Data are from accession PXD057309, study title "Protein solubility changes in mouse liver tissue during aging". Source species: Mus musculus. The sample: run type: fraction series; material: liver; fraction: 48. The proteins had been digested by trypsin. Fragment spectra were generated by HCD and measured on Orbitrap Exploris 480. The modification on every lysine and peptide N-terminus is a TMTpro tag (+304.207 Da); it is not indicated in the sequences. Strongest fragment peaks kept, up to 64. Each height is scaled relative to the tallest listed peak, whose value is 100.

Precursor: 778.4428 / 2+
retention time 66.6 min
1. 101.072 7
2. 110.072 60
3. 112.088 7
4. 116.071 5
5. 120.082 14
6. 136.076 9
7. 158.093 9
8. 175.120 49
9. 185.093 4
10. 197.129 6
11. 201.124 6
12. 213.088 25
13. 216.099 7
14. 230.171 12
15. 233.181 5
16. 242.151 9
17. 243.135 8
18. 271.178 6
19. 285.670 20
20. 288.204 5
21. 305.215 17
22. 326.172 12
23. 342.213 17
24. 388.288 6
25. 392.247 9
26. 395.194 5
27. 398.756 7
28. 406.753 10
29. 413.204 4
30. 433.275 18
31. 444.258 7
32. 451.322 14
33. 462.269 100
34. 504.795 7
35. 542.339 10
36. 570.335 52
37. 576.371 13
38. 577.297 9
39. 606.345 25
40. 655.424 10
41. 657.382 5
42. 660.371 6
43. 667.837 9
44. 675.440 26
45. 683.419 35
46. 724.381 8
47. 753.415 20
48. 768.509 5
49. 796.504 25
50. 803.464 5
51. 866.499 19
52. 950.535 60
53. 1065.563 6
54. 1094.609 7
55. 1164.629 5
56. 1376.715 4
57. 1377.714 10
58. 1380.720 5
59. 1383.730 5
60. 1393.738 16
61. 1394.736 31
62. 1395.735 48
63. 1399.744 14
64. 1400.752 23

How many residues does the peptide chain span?
The peptide has 11 residues.

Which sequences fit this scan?
- SVDFLLDSSLR | confident

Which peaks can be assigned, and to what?
112.088	imm(R-NH3)
120.082	imm(F)
158.093	y1-NH3
175.120	y1
271.178	y2-NH3
288.204	y2
305.215	tag ion
392.247	b1
444.258	y4-H2O
462.269	y4
577.297	y5
606.345	b3
753.415	b4
803.464	y7
866.499	b5
950.535	y8
1065.563	y9
1094.609	b7
1164.629	y10

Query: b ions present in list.
b1, b3, b4, b5 and b7.

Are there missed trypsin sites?
Zero.

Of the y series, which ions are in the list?
y1, y2, y4, y5, y7, y8, y9 and y10.

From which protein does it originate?
Mitochondrial fission process protein 1 (Mtfp1, Q9CRB8), residues 144 to 154.